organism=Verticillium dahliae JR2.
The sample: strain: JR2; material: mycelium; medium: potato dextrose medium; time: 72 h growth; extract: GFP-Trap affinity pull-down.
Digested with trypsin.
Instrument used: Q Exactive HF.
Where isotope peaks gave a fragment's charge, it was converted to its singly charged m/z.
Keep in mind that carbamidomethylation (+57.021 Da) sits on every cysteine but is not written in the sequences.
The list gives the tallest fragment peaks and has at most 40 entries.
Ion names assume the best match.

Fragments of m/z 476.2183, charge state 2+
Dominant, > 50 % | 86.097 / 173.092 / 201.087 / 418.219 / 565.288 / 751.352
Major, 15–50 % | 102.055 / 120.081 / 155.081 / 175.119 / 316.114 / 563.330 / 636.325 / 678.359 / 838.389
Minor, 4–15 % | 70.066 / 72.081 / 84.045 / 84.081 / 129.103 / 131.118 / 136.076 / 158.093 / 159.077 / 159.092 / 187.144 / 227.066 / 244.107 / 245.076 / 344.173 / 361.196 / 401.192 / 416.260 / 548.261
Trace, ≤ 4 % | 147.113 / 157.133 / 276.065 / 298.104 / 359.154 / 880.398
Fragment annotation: {"y1": 175.119, "y2": 361.196, "y3": 418.219, "y4": 565.288, "y5": 636.325, "y6": 751.352, "y7": 880.398, "b2": 201.087, "b3": 316.114, "y1-NH3": 158.093, "y2-NH3": 344.173, "y3-NH3": 401.192, "y4-NH3": 548.261, "b3-H2O": 298.104, "a2": 173.092, "internal-ED-H2O": 227.066, "internal-GW": 244.107, "internal-ED": 245.076, "imm(E-H2O)": 84.045, "imm(E)": 102.055, "imm(F)": 120.081, "imm(W)": 159.092}
Top hit: AEDAFGWR - high
Mods: none
Elemental formula: C43H58N12O13
Monoisotopic mass: 950.4246 Da
Matched intensity: 73%
Bond coverage: 7 of 7
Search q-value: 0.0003
Protein: Branched-chain-amino-acid aminotransferase (BJF96_g6365, A0A444RRT8)
Protein positions: 366-373
Protein's organism: Verticillium dahliae
Neutral mass: 950.422 Da
Residues the ladder does not order: none